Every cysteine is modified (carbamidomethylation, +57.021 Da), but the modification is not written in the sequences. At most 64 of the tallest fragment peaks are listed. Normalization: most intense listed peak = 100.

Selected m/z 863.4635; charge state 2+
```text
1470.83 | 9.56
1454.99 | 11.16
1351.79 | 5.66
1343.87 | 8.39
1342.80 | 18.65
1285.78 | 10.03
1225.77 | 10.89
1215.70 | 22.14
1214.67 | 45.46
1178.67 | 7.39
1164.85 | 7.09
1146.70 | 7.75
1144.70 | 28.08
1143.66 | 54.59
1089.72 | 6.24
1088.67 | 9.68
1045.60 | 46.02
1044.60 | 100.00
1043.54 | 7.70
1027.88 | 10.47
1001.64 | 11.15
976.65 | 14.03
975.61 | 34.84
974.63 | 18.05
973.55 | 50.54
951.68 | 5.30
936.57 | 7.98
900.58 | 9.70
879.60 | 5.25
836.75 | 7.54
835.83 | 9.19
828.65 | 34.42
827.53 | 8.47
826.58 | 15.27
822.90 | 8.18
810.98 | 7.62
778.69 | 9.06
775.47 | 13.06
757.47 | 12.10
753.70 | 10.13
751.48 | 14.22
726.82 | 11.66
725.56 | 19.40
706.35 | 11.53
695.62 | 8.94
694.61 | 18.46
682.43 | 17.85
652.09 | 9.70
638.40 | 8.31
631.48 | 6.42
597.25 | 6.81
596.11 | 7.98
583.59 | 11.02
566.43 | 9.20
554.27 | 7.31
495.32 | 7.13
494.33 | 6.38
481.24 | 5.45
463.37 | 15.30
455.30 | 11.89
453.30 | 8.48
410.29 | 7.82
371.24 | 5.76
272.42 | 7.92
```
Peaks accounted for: 463.37 [y5], 725.56 [y7 +YV], 826.58 [y8 +T], 973.55 [y9 +F], 1044.60 [y10 +A], 1143.66 [y11 +V], 1214.67 [y12 +A], 1285.78 [y13 +A], 1342.80 [y14 +G], 1470.83 [y15 +Q], 682.43 [b8], 900.58 [b10 +AF], 1001.64 [b11 +T], 1164.85 [b12 +Y], 494.33 [b6-H2O], 495.32 [b6-NH3], 566.43 [b7-NH3], 1146.70 [b12-H2O], 827.53 [y8 iso1], 974.63 [y9 iso1], 1045.60 [y10 iso1], 1144.70 [y11 iso1], 1215.70 [y12 iso1], 1343.87 [y14 iso1]
Suggested sequence: LAAQGAAVAFTYVSSAAK
Confidence: very high, 99%
Calculated mass: 1724.9097 Da | Precursor error: +1.6 ppm | Intensity explained: 57% | Cleavages seen: 11 of 17 | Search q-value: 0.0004 | Measured neutral mass: 1724.912 Da | Order not shown by the fragments: L1-A3, S14-K18

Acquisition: The protein sample was treated with trypsin for digestion. Tandem mass spectra were obtained on LTQ Orbitrap Velos. Expect fragment mass errors of up to 0.5 m/z.